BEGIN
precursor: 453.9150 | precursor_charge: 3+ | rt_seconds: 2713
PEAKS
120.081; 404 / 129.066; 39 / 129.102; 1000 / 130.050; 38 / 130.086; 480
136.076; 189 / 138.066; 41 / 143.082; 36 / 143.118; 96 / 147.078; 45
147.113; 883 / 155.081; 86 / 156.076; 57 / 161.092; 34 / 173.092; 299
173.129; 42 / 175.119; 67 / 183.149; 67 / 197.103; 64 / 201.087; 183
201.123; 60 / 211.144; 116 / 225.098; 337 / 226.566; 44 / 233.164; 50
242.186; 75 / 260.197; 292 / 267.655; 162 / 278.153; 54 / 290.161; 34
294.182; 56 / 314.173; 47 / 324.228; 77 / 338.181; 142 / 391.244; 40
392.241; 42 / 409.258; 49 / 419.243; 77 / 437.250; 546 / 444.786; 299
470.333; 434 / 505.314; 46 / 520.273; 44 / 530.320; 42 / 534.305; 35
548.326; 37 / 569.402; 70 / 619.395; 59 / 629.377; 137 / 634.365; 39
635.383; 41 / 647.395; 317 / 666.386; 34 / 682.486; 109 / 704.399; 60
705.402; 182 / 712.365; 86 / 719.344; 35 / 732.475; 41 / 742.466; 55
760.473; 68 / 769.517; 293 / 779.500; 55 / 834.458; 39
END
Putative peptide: KLDYKPSFSFK (99%)
Modified residues: none; Monoisotopic mass: 1358.7234 Da; Share of listed intensity explained: 35%; Bonds covered: 5 of 10; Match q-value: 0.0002; Protein: Transcriptional regulator (Ferpe_0682, H9UBB4); Taxon: Fervidobacterium pennivorans; Residues whose order the peaks leave open: K1-L2, D3-Y4, P6-S9
Fragment matches:
120.081	immonium F
129.102	y1-H2O+
130.086	y1-NH3+
136.076	immonium Y
147.113	y1+
242.186	b2+
294.182	y2+
520.273	b4+
712.365	y6+
Probable second peptide in the scan: HSIVPLLK (2+), giving b2+ 225.098, y2+ 260.197, b3+ 338.181, b4+ 437.250, y4+ 470.333, b5+ 534.305, y5+ 569.402, y6+ 682.486, b7+ 760.473, y7+ 769.517

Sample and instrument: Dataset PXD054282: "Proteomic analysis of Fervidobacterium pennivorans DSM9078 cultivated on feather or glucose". The sample analysed here came from Fervidobacterium pennivorans DSM 9078. Recorded for this sample: strain: DSM 9078; genome: CP003260. Peptides were produced with trypsin as the protease. Run on Orbitrap Exploris 480.